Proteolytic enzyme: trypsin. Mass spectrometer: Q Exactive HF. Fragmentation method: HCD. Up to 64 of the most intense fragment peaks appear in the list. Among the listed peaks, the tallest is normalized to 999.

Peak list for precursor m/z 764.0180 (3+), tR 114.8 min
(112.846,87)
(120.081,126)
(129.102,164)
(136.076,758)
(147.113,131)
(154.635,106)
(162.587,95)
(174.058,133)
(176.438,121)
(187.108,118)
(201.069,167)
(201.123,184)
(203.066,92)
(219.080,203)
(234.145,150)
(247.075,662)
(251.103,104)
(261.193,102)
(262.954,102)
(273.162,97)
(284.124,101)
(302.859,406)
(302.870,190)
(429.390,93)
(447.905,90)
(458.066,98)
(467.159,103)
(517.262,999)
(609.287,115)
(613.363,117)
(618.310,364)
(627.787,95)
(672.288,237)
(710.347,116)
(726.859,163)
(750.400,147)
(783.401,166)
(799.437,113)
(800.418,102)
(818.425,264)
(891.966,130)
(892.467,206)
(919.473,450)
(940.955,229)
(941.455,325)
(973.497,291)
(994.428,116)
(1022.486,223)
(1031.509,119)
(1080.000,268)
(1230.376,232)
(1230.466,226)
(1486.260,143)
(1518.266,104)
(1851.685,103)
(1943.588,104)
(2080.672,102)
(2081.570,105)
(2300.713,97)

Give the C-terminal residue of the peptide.
Lysine (K)

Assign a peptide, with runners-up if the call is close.
MDYGEELRS(ph)PITSLTPGESK
Probability correct: 0.99
Could also be: n/a

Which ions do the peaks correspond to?
- 129.102: y1-18
- 136.076: imm. Y
- 147.113: y1
- 201.123: int. SL
- 219.080: a2
- 234.145: y2
- 247.075: b2
- 284.124: int. PGE
- 467.159: b4
- 517.262: y5
- 618.310: y6
- 726.859: y13(2+)
- 783.401: y14(2+)
- 800.418: y8-18
- 818.425: y8
- 891.966: y17-98(2+)
- 892.467: y17-98(2+) 13C
- 919.473: y9
- 940.955: y17(2+)
- 941.455: y17(2+) 13C
- 973.497: y18-98(2+)
- 994.428: b8
- 1022.486: y18(2+)
- 1080.000: y19(2+)

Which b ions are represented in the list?
b2, b4 and b8.

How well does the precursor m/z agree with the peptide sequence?
Calculated m/z: 764.0151; error: +3.7 ppm.

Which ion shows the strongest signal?
m/z 517.262 is due to y5, that is, the last 5 residues (PGESK), charge 1+.